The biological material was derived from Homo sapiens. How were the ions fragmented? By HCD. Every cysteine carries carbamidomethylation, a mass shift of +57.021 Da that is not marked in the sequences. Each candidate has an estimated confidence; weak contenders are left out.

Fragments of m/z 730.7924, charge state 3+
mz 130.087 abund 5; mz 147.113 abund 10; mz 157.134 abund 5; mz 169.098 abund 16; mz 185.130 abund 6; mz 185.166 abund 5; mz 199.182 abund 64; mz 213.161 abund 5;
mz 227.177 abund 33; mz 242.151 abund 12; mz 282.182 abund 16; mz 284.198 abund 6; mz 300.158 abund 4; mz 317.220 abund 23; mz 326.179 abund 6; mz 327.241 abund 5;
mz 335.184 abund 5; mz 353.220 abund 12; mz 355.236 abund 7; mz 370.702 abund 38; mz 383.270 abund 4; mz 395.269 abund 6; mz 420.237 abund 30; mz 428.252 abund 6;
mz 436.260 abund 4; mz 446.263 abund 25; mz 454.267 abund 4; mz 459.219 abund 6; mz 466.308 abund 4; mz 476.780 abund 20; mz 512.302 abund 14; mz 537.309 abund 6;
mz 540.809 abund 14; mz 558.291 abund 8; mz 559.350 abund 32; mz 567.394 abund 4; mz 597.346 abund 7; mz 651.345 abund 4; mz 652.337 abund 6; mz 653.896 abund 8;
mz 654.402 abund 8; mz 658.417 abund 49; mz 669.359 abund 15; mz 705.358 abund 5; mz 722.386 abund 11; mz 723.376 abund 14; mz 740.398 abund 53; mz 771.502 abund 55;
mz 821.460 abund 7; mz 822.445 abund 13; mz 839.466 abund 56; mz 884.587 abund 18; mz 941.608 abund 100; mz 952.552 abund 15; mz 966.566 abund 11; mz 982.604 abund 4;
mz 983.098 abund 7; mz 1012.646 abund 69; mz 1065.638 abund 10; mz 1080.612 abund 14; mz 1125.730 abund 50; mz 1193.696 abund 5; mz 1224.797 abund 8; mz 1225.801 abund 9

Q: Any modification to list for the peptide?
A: No, there is none to report.

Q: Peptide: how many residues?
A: The peptide has 22 residues.

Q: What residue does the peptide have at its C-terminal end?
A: Lysine [K].

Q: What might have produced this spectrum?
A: IIPAIATTNAVIAGLIVLEGLK
Est. probability: 0.99

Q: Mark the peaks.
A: 941.608 is y9, 1012.646 is y10, 199.182 is a2, 771.502 is y7, 1125.730 is y11, 658.417 is y6, 227.177 is b2, 559.350 is y5, 446.263 is y4, 317.220 is y3, 884.587 is y8, 282.182 is internal IPA, 169.098 is internal PA, 242.151 is internal IAG, 353.220 is internal PAIA, 966.566 is b10, 147.113 is y1, 1065.638 is b11, 1225.801 is y12 M+1, 1224.797 is y12, 983.098 is y20++ M+1, 355.236 is internal AVIA, 185.130 is internal AI, 284.198 is internal AVI, 395.269 is b4, 428.252 is y4-H2O, 213.161 is internal VI, 130.087 is y1-NH3, 185.166 is internal VI-CO, 157.134 is internal AI-CO, 454.267 is internal PAIAT, 300.158 is internal LEG, 982.604 is y20++, 383.270 is internal GLIV

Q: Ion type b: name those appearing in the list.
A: b2, b4, b10 and b11.

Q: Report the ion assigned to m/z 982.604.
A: At m/z 982.604: y20++, corresponding to the last 20 residues (PAIATTNAVIAGLIVLEGLK), charge 2+.

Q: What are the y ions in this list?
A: y1, y3, y4, y5, y6, y7, y8, y9, y10, y11, y12 and y20.